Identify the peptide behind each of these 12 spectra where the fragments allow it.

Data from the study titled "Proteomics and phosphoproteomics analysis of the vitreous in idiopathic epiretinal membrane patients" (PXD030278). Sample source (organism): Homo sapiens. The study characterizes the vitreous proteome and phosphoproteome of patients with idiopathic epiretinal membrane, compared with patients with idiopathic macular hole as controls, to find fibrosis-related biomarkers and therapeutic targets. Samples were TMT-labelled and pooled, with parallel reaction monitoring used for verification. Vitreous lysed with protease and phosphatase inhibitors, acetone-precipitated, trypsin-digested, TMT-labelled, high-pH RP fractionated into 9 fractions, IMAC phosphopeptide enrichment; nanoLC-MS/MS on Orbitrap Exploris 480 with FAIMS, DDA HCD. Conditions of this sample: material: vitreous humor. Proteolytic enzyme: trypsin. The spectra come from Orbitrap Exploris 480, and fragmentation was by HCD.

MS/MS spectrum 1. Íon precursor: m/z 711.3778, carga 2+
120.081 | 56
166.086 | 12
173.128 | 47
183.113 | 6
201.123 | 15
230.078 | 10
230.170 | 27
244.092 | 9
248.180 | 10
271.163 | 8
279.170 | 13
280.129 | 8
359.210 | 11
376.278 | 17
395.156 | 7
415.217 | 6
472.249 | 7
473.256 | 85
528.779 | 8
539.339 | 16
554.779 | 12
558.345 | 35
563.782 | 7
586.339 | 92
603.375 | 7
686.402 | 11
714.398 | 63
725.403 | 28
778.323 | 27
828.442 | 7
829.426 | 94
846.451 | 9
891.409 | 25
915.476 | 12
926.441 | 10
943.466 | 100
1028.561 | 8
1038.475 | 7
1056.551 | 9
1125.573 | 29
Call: (tmt)-ENIQDNISLF 0.99
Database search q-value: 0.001
Organism: Homo sapiens
Residues the ladder does not order: none
Peak identities:
120.081 | 56 = imm F
166.086 | 12 = y1
173.128 | 47 = internal IS-CO
183.113 | 6 = internal IS-H2O
201.123 | 15 = internal IS
230.078 | 10 = internal DN
230.170 | 27 = intact tag
244.092 | 9 = internal QD
248.180 | 10 = unknown
271.163 | 8 = unknown
279.170 | 13 = y2
280.129 | 8 = unknown
359.210 | 11 = b1
376.278 | 17 = unknown
395.156 | 7 = unknown
415.217 | 6 = unknown
472.249 | 7 = unknown
473.256 | 85 = b2
528.779 | 8 = unknown
539.339 | 16 = unknown
554.779 | 12 = unknown
558.345 | 35 = a3
563.782 | 7 = unknown
586.339 | 92 = b3
603.375 | 7 = unknown
686.402 | 11 = a4
714.398 | 63 = b4
725.403 | 28 = unknown
778.323 | 27 = unknown
828.442 | 7 = unknown
829.426 | 94 = b5
846.451 | 9 = unknown
891.409 | 25 = unknown
915.476 | 12 = a6
926.441 | 10 = b6-NH3
943.466 | 100 = b6
1028.561 | 8 = a7
1038.475 | 7 = unknown
1056.551 | 9 = b7
1125.573 | 29 = b8-H2O

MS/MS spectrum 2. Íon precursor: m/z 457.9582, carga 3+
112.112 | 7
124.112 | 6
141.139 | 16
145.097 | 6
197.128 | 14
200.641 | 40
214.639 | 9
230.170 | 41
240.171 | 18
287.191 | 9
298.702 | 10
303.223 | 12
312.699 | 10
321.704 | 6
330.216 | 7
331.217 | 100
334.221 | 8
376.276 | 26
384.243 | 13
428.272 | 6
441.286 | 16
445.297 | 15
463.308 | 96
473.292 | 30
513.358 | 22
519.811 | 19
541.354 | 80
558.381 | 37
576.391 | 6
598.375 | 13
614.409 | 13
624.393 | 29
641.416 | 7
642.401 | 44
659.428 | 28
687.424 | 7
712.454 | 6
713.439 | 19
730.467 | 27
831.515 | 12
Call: no peptide assigned

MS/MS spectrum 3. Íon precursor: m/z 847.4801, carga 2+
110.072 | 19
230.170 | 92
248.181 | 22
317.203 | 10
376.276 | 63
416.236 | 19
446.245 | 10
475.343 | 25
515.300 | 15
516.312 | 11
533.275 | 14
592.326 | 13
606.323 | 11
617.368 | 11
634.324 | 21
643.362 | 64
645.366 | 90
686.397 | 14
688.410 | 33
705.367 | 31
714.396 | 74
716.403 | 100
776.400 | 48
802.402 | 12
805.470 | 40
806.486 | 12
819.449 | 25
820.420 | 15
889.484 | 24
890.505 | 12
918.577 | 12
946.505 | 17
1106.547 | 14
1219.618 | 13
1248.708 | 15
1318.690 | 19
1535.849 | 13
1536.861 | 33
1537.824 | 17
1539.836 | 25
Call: (tmt)-SESTAALGC(cam)LVK(tmt) 0.99
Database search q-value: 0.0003
Residues the ladder does not order: none
Peak identities:
110.072 | 19 = unknown
230.170 | 92 = intact tag
248.181 | 22 = unknown
317.203 | 10 = b1
376.276 | 63 = y1
416.236 | 19 = unknown
446.245 | 10 = b2
475.343 | 25 = y2
515.300 | 15 = unknown
516.312 | 11 = unknown
533.275 | 14 = b3
592.326 | 13 = unknown
606.323 | 11 = unknown
617.368 | 11 = unknown
634.324 | 21 = b4
643.362 | 64 = unknown
645.366 | 90 = unknown
686.397 | 14 = unknown
688.410 | 33 = unknown
705.367 | 31 = b5
714.396 | 74 = unknown
716.403 | 100 = unknown
776.400 | 48 = b6
802.402 | 12 = unknown
805.470 | 40 = y5
806.486 | 12 = unknown
819.449 | 25 = unknown
820.420 | 15 = unknown
889.484 | 24 = b7
890.505 | 12 = unknown
918.577 | 12 = y6
946.505 | 17 = b8
1106.547 | 14 = b9
1219.618 | 13 = b10
1248.708 | 15 = y10
1318.690 | 19 = b11
1535.849 | 13 = unknown
1536.861 | 33 = unknown
1537.824 | 17 = unknown
1539.836 | 25 = unknown

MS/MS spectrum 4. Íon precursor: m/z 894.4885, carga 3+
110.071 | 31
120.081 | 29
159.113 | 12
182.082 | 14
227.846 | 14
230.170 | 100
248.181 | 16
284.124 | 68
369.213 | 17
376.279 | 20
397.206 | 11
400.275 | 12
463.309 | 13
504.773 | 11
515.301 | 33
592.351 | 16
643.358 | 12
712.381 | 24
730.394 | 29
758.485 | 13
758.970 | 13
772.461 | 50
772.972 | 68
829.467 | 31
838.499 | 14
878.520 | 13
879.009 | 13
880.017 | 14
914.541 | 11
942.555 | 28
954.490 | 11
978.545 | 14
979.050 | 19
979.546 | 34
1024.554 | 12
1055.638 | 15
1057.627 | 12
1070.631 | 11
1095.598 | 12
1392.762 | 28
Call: (tmt)-AVDQSVLLMK(tmt)PDAELSASSVY 0.99
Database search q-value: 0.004
Organism: Homo sapiens
Residues the ladder does not order: A1-V2, M9-K10, P11-D12, A13-E14, L15-V20
Peak identities:
110.071 | 31 = unknown
120.081 | 29 = unknown
159.113 | 12 = unknown
182.082 | 14 = y1
227.846 | 14 = unknown
230.170 | 100 = intact tag
248.181 | 16 = unknown
284.124 | 68 = internal PDA
369.213 | 17 = unknown
376.279 | 20 = unknown
397.206 | 11 = unknown
400.275 | 12 = b2
463.309 | 13 = unknown
504.773 | 11 = unknown
515.301 | 33 = b3
592.351 | 16 = unknown
643.358 | 12 = b4
712.381 | 24 = b5-H2O
730.394 | 29 = b5
758.485 | 13 = unknown
758.970 | 13 = unknown
772.461 | 50 = b10(2+)
772.972 | 68 = unknown
829.467 | 31 = b6
838.499 | 14 = unknown
878.520 | 13 = b12(2+)
879.009 | 13 = unknown
880.017 | 14 = unknown
914.541 | 11 = unknown
942.555 | 28 = b7
954.490 | 11 = unknown
978.545 | 14 = b14(2+)
979.050 | 19 = b14(2+) iso1
979.546 | 34 = b14(2+) iso2
1024.554 | 12 = unknown
1055.638 | 15 = b8
1057.627 | 12 = unknown
1070.631 | 11 = unknown
1095.598 | 12 = unknown
1392.762 | 28 = unknown

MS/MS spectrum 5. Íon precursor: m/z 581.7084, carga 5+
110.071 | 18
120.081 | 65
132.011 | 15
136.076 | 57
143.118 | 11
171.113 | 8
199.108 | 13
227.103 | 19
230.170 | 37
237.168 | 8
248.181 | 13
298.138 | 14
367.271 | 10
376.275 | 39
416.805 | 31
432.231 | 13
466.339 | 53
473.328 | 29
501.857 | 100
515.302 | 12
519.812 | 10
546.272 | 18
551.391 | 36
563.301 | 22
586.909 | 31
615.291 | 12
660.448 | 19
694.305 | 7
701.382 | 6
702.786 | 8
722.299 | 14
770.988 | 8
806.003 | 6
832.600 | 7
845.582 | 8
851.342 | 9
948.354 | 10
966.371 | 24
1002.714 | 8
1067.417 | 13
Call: (tmt)-SDNC(cam)EDTPEAGYFAIAVVK(tmt)K(tmt) with an M+3 precursor 0.55; else (tmt)-SDN(deam)C(cam)EDTPEAGYFAIAVVK(tmt)K(tmt) with an M+2 precursor 0.25
A deamidated peptide is hard to tell from a heavier isotope of the unmodified one.
Peak identities, taking the likeliest candidate:
110.071 | 18 = unknown
120.081 | 65 = imm F
132.011 | 15 = unknown
136.076 | 57 = imm Y
143.118 | 11 = internal AV-CO
171.113 | 8 = internal AV
199.108 | 13 = internal TP
227.103 | 19 = internal PE
230.170 | 37 = intact tag
237.168 | 8 = unknown
248.181 | 13 = unknown
298.138 | 14 = internal PEA
367.271 | 10 = y2(2+)
376.275 | 39 = y1
416.805 | 31 = y3(2+)
432.231 | 13 = b2
466.339 | 53 = y4(2+)
473.328 | 29 = unknown
501.857 | 100 = y5(2+)
515.302 | 12 = unknown
519.812 | 10 = unknown
546.272 | 18 = b3
551.391 | 36 = unknown
563.301 | 22 = unknown
586.909 | 31 = unknown
615.291 | 12 = unknown
660.448 | 19 = unknown
694.305 | 7 = unknown
701.382 | 6 = unknown
702.786 | 8 = unknown
722.299 | 14 = unknown
770.988 | 8 = unknown
806.003 | 6 = unknown
832.600 | 7 = y3
845.582 | 8 = unknown
851.342 | 9 = unknown
948.354 | 10 = unknown
966.371 | 24 = unknown
1002.714 | 8 = y5
1067.417 | 13 = unknown

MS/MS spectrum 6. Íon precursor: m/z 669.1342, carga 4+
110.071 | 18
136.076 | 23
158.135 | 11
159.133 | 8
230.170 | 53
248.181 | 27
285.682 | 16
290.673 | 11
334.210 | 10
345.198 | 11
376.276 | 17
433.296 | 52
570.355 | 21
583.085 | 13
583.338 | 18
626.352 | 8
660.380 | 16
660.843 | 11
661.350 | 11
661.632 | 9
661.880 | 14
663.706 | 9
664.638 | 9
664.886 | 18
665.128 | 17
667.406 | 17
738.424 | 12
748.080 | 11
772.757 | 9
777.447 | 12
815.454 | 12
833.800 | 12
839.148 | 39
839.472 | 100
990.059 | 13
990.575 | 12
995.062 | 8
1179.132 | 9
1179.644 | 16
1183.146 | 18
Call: (tmt)-DK(tmt)SK(tmt)EFQLFSSPHGK(tmt) with a sodium ion in place of a proton (+21.982 Da); the site is not settled 0.40
Peak identities:
110.071 | 18 = imm H
136.076 | 23 = unknown
158.135 | 11 = unknown
159.133 | 8 = unknown
230.170 | 53 = intact tag
248.181 | 27 = unknown
285.682 | 16 = y3(2+)
290.673 | 11 = unknown
334.210 | 10 = y4(2+)
345.198 | 11 = b1
376.276 | 17 = y1
433.296 | 52 = y2
570.355 | 21 = y3
583.085 | 13 = y14(4+)
583.338 | 18 = y14(4+) iso1
626.352 | 8 = unknown
660.380 | 16 = unknown
660.843 | 11 = unknown
661.350 | 11 = unknown
661.632 | 9 = unknown
661.880 | 14 = unknown
663.706 | 9 = unknown
664.638 | 9 = precursor-H2O(4+)
664.886 | 18 = precursor-H2O(4+) iso1
665.128 | 17 = unknown
667.406 | 17 = y4
738.424 | 12 = unknown
748.080 | 11 = unknown
772.757 | 9 = unknown
777.447 | 12 = unknown
815.454 | 12 = unknown
833.800 | 12 = unknown
839.148 | 39 = unknown
839.472 | 100 = unknown
990.059 | 13 = unknown
990.575 | 12 = unknown
995.062 | 8 = b11-H2O(2+)
1179.132 | 9 = unknown
1179.644 | 16 = unknown
1183.146 | 18 = unknown

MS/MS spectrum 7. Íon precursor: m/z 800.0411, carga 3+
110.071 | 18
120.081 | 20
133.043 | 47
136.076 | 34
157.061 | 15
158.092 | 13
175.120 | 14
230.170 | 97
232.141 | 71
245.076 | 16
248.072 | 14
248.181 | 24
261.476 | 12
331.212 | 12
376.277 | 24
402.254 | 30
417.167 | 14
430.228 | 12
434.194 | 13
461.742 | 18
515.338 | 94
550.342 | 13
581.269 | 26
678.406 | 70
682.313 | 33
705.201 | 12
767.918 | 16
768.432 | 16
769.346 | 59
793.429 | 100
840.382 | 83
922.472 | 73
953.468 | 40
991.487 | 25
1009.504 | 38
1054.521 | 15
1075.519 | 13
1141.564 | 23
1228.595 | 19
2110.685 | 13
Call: (tmt)-TALYDESC(cam)SSTLASTFSN(deam)GR with an M+1 precursor 0.90
Organism: Homo sapiens
Residues the ladder does not order: S17-N18
Peak identities:
110.071 | 18 = unknown
120.081 | 20 = imm F
133.043 | 47 = imm C(cam)
136.076 | 34 = imm Y
157.061 | 15 = unknown
158.092 | 13 = y1-NH3
175.120 | 14 = y1
230.170 | 97 = intact tag
232.141 | 71 = y2
245.076 | 16 = internal DE
248.072 | 14 = internal SC(cam)
248.181 | 24 = unknown
261.476 | 12 = unknown
331.212 | 12 = b1
376.277 | 24 = unknown
402.254 | 30 = b2
417.167 | 14 = y4-NH3
430.228 | 12 = unknown
434.194 | 13 = y4
461.742 | 18 = unknown
515.338 | 94 = b3
550.342 | 13 = unknown
581.269 | 26 = y5
678.406 | 70 = b4
682.313 | 33 = y6
705.201 | 12 = unknown
767.918 | 16 = unknown
768.432 | 16 = unknown
769.346 | 59 = y7
793.429 | 100 = b5
840.382 | 83 = y8
922.472 | 73 = b6
953.468 | 40 = y9
991.487 | 25 = b7-H2O
1009.504 | 38 = b7
1054.521 | 15 = y10
1075.519 | 13 = unknown
1141.564 | 23 = y11
1228.595 | 19 = y12
2110.685 | 13 = unknown

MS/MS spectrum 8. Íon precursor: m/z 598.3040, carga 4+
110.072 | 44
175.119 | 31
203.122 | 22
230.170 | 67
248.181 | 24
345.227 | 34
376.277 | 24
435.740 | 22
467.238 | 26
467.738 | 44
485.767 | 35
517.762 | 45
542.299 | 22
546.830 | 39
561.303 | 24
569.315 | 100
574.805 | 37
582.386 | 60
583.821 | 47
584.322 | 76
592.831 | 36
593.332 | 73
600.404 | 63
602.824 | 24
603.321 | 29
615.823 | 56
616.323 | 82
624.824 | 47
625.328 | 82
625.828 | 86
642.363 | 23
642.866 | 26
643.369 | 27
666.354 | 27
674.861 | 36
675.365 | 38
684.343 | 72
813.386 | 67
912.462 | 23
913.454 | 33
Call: (tmt)-M(ox)RPSTDTITVMVEN(deam)SHGLR 0.90; else (tmt)-MRP(ox)STDTITVMVEN(deam)SHGLR 0.10
The peaks do not settle the modification site.
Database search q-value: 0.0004
Residues the ladder does not order: M1-D6, I8-T9, V10-M11, S15-H16, G17-L18
Peak identities, taking the likeliest candidate:
110.072 | 44 = imm H
175.119 | 31 = y1
203.122 | 22 = unknown
230.170 | 67 = intact tag
248.181 | 24 = unknown
345.227 | 34 = y3
376.277 | 24 = unknown
435.740 | 22 = unknown
467.238 | 26 = b6(2+)
467.738 | 44 = unknown
485.767 | 35 = unknown
517.762 | 45 = b7(2+)
542.299 | 22 = unknown
546.830 | 39 = unknown
561.303 | 24 = unknown
569.315 | 100 = y5
574.805 | 37 = unknown
582.386 | 60 = unknown
583.821 | 47 = unknown
584.322 | 76 = unknown
592.831 | 36 = unknown
593.332 | 73 = unknown
600.404 | 63 = unknown
602.824 | 24 = unknown
603.321 | 29 = unknown
615.823 | 56 = b9-H2O(2+)
616.323 | 82 = b9-H2O(2+) iso1
624.824 | 47 = b9(2+)
625.328 | 82 = unknown
625.828 | 86 = unknown
642.363 | 23 = unknown
642.866 | 26 = unknown
643.369 | 27 = unknown
666.354 | 27 = unknown
674.861 | 36 = unknown
675.365 | 38 = unknown
684.343 | 72 = y6
813.386 | 67 = y7
912.462 | 23 = y8
913.454 | 33 = unknown

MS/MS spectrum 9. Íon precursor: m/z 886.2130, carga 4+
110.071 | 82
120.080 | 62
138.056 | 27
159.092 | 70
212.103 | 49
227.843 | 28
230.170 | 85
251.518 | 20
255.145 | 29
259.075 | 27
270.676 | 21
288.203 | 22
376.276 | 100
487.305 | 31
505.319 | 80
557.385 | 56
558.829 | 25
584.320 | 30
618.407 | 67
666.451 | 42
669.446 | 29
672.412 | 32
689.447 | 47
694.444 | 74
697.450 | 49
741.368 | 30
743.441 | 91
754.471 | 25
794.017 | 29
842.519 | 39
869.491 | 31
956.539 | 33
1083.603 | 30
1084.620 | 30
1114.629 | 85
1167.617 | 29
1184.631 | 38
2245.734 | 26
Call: (tmt)-SLGPLGGGSQTWEGSGVLPC(cam)VGTPAEQALEK(tmt) with an M+1 precursor 0.85
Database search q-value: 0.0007
Organism: Homo sapiens
Residues the ladder does not order: S1-G3, P4-L5, G7-Q10, W12-T23, P24-Q27
Peak identities:
110.071 | 82 = unknown
120.080 | 62 = unknown
138.056 | 27 = unknown
159.092 | 70 = imm W
212.103 | 49 = unknown
227.843 | 28 = unknown
230.170 | 85 = intact tag
251.518 | 20 = unknown
255.145 | 29 = unknown
259.075 | 27 = unknown
270.676 | 21 = unknown
288.203 | 22 = unknown
376.276 | 100 = y1
487.305 | 31 = b3
505.319 | 80 = y2
557.385 | 56 = unknown
558.829 | 25 = unknown
584.320 | 30 = unknown
618.407 | 67 = y3
666.451 | 42 = unknown
669.446 | 29 = a5
672.412 | 32 = y4-NH3
689.447 | 47 = y4
694.444 | 74 = unknown
697.450 | 49 = b5
741.368 | 30 = unknown
743.441 | 91 = unknown
754.471 | 25 = b6
794.017 | 29 = unknown
842.519 | 39 = unknown
869.491 | 31 = unknown
956.539 | 33 = unknown
1083.603 | 30 = b10
1084.620 | 30 = unknown
1114.629 | 85 = y8
1167.617 | 29 = b11-NH3
1184.631 | 38 = b11
2245.734 | 26 = unknown

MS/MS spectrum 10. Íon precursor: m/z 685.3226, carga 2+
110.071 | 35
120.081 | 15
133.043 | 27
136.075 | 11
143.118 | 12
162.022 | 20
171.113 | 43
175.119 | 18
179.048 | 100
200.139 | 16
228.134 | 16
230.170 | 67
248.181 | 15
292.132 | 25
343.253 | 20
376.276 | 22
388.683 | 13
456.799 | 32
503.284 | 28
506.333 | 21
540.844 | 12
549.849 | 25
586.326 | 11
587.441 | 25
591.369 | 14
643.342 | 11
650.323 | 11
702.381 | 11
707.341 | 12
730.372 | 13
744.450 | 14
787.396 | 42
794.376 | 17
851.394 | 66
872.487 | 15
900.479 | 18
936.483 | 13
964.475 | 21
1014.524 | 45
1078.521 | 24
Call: (tmt)-LC(cam)M(ox)GSGLNLC(cam) 0.90
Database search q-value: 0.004
Organism: Homo sapiens
Residues the ladder does not order: none
Peak identities:
110.071 | 35 = unknown
120.081 | 15 = unknown
133.043 | 27 = imm C(cam)
136.075 | 11 = unknown
143.118 | 12 = unknown
162.022 | 20 = unknown
171.113 | 43 = unknown
175.119 | 18 = unknown
179.048 | 100 = y1
200.139 | 16 = unknown
228.134 | 16 = unknown
230.170 | 67 = intact tag
248.181 | 15 = unknown
292.132 | 25 = y2
343.253 | 20 = b1
376.276 | 22 = unknown
388.683 | 13 = unknown
456.799 | 32 = unknown
503.284 | 28 = b2
506.333 | 21 = unknown
540.844 | 12 = unknown
549.849 | 25 = unknown
586.326 | 11 = unknown
587.441 | 25 = unknown
591.369 | 14 = unknown
643.342 | 11 = b4-CH4SO
650.323 | 11 = b3
702.381 | 11 = unknown
707.341 | 12 = b4
730.372 | 13 = b5-CH4SO
744.450 | 14 = unknown
787.396 | 42 = b6-CH4SO
794.376 | 17 = b5
851.394 | 66 = b6
872.487 | 15 = unknown
900.479 | 18 = b7-CH4SO
936.483 | 13 = a7
964.475 | 21 = b7
1014.524 | 45 = b8-CH4SO
1078.521 | 24 = b8

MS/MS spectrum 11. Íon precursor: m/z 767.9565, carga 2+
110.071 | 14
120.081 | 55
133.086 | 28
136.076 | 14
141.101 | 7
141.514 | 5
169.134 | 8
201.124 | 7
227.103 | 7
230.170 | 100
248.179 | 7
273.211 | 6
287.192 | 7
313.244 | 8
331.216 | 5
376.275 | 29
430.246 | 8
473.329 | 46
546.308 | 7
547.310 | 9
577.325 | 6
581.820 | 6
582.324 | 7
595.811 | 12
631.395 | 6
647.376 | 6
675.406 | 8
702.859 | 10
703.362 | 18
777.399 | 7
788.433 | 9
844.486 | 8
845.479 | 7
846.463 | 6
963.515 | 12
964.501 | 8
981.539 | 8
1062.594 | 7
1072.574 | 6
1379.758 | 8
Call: (tmt)-GW(ox)VDLFVPK(tmt) 0.70
Peak identities:
110.071 | 14 = unknown
120.081 | 55 = imm F
133.086 | 28 = unknown
136.076 | 14 = unknown
141.101 | 7 = unknown
141.514 | 5 = unknown
169.134 | 8 = unknown
201.124 | 7 = unknown
227.103 | 7 = unknown
230.170 | 100 = intact tag
248.179 | 7 = unknown
273.211 | 6 = unknown
287.192 | 7 = b1
313.244 | 8 = unknown
331.216 | 5 = unknown
376.275 | 29 = y1
430.246 | 8 = unknown
473.329 | 46 = y2
546.308 | 7 = unknown
547.310 | 9 = unknown
577.325 | 6 = unknown
581.820 | 6 = unknown
582.324 | 7 = unknown
595.811 | 12 = unknown
631.395 | 6 = unknown
647.376 | 6 = unknown
675.406 | 8 = unknown
702.859 | 10 = unknown
703.362 | 18 = b4
777.399 | 7 = unknown
788.433 | 9 = unknown
844.486 | 8 = unknown
845.479 | 7 = unknown
846.463 | 6 = unknown
963.515 | 12 = b6
964.501 | 8 = unknown
981.539 | 8 = unknown
1062.594 | 7 = b7
1072.574 | 6 = unknown
1379.758 | 8 = unknown

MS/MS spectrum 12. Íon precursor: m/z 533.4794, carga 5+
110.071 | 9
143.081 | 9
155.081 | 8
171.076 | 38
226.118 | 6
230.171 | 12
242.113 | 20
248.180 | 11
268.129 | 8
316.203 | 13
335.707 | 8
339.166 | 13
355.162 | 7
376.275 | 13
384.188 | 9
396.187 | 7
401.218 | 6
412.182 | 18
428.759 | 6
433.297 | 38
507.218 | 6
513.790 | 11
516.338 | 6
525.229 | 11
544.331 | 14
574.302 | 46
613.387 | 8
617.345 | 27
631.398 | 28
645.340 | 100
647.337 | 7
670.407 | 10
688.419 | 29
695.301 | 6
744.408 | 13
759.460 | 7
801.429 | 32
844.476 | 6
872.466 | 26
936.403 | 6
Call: (tmt)-GETGAVGAP(ox)GAP(ox)GPP(ox)GSP(ox)GPAGPTGK(tmt) 0.30
Peak identities:
110.071 | 9 = unknown
143.081 | 9 = internal P(ox)G-CO
155.081 | 8 = internal GP
171.076 | 38 = internal P(ox)G
226.118 | 6 = internal GPA
230.171 | 12 = intact tag
242.113 | 20 = internal GAP(ox)
248.180 | 11 = unknown
268.129 | 8 = internal P(ox)GP
316.203 | 13 = y4(2+)
335.707 | 8 = y5-H2O(2+)
339.166 | 13 = internal AP(ox)GP
355.162 | 7 = internal P(ox)GAP(ox)
376.275 | 13 = y1
384.188 | 9 = unknown
396.187 | 7 = internal P(ox)GPAG
401.218 | 6 = unknown
412.182 | 18 = internal P(ox)GAP(ox)G
428.759 | 6 = y7(2+)
433.297 | 38 = y2
507.218 | 6 = unknown
513.790 | 11 = y9(2+)
516.338 | 6 = y3-H2O
525.229 | 11 = internal P(ox)GPP(ox)GS
544.331 | 14 = unknown
574.302 | 46 = b4
613.387 | 8 = y4-H2O
617.345 | 27 = a5
631.398 | 28 = y4
645.340 | 100 = b5
647.337 | 7 = unknown
670.407 | 10 = y5-H2O
688.419 | 29 = y5
695.301 | 6 = unknown
744.408 | 13 = b6
759.460 | 7 = y6
801.429 | 32 = b7
844.476 | 6 = a8
872.466 | 26 = b8
936.403 | 6 = unknown